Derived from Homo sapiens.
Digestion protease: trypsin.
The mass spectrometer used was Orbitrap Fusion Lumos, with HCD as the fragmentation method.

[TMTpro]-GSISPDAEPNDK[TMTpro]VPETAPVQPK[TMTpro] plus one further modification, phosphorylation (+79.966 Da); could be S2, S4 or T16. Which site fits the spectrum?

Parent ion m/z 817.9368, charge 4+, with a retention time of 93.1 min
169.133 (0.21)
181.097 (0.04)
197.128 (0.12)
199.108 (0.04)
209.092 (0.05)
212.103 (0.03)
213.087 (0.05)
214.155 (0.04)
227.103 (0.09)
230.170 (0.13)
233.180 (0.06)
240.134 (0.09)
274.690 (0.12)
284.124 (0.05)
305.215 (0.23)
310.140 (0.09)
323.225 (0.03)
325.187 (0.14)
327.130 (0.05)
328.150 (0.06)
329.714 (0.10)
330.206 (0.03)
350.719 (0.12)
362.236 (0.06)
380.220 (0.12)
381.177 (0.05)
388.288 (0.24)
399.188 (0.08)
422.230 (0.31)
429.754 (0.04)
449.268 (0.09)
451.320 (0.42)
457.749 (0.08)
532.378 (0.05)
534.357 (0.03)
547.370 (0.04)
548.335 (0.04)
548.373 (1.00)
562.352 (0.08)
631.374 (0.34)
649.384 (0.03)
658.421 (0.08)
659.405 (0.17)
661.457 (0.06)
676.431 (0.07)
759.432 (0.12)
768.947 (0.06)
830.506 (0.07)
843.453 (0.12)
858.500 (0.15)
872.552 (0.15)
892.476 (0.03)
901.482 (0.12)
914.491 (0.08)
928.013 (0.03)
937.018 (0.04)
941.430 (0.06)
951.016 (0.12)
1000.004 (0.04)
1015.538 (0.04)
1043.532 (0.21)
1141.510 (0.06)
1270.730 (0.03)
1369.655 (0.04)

Checked against b2 at 449.268 and b3 at 562.352: S4 fits, no fit for S2. b6 at 941.430, b13++ at 1000.004 and b8 at 1141.510 will fit S4 but will not fit T16. The site of modification is S4; the peptide is [TMTpro]-GSIS[Phospho]PDAEPNDK[TMTpro]VPETAPVQPK[TMTpro].

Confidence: confident
Fragment assignments:
451.320	y1
548.373	y2
274.690	y2++
676.431	y3
872.552	y5
1270.730	y9
362.236	b1
449.268	b2
562.352	b3
941.430	b6
1141.510	b8
1000.004	b13++
658.421	y3-H2O
659.405	y3-NH3
330.206	y3-NH3++
631.374	b4-H3PO4
843.453	b6-H3PO4
914.491	b7-H3PO4
1043.532	b8-H3PO4
1369.655	b11-H3PO4
901.482	b12-H3PO4++
951.016	b13-H3PO4++
534.357	a3
169.133	internal VP-CO
197.128	internal VP
199.108	internal EP-CO
209.092	internal EP-H2O
212.103	internal PN
213.087	internal PD
227.103	internal EP
284.124	internal PDA
310.140	internal PET-H2O
325.187	internal PVQ
327.130	internal PND
328.150	internal PET
399.188	internal PETA
532.378	internal K[TMTpro]V
548.335	internal DK[TMTpro]
759.432	internal PNDK[TMTpro]
858.500	internal PNDK[TMTpro]V
305.215	cleaved tag